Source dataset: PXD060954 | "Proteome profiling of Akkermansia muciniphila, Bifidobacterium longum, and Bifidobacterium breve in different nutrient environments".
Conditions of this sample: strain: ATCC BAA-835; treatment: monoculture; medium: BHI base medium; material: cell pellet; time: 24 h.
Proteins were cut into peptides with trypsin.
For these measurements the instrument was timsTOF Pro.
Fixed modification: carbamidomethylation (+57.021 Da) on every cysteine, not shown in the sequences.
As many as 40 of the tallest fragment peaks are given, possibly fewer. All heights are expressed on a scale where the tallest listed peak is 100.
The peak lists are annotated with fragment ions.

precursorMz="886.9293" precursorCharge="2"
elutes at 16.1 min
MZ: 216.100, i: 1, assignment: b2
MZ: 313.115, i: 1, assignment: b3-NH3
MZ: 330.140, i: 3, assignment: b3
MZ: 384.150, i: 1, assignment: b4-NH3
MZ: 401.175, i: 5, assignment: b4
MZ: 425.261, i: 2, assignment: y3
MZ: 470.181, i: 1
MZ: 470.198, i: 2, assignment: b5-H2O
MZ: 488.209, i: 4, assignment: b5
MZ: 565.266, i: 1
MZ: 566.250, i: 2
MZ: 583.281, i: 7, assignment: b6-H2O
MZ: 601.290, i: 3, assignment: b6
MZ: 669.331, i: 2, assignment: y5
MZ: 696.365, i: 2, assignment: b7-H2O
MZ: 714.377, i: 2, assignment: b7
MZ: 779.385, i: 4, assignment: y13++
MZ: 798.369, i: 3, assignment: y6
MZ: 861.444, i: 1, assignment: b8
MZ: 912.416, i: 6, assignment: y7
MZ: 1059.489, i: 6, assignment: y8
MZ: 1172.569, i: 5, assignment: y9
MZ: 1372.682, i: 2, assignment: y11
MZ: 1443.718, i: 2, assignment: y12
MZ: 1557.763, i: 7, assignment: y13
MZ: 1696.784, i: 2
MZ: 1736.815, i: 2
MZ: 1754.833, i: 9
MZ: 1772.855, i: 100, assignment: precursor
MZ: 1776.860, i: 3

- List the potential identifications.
  - SQNASILFNEEDHLR (confidence 99%)

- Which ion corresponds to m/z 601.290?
  The peak at m/z 601.290 belongs to b6, i.e. the first 6 residues (SQNASI), charge 1+.

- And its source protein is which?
  ATP:guanido phosphotransferase (Amuc_0058, B2ULB5), residues 109 to 123.